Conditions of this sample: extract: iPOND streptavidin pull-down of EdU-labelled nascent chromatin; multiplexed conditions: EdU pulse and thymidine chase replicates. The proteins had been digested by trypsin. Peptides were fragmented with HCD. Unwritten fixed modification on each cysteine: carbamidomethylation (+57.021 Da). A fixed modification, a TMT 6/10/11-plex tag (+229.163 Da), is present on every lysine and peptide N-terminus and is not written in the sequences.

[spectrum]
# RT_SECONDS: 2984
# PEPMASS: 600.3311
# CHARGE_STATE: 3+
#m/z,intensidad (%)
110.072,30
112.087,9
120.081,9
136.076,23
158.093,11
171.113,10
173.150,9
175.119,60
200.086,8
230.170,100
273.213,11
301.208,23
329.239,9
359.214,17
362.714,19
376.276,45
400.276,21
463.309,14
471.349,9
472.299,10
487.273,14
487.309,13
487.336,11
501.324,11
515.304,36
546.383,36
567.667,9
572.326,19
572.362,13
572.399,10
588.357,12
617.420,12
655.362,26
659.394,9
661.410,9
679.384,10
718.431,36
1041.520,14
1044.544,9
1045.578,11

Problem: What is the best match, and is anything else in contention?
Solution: LGSTASTATTSESK
ID confidence: 99%

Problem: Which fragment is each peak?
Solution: 230.17 [tag ion], 376.28 [y1], 400.28 [b2], 463.31 [y2], 487.31 [b3], 588.36 [b4], 659.39 [b5], 679.38 [y4]

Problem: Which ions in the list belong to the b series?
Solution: b2, b3, b4 and b5.

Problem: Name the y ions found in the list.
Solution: y1, y2 and y4.

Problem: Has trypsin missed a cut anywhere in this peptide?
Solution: None present.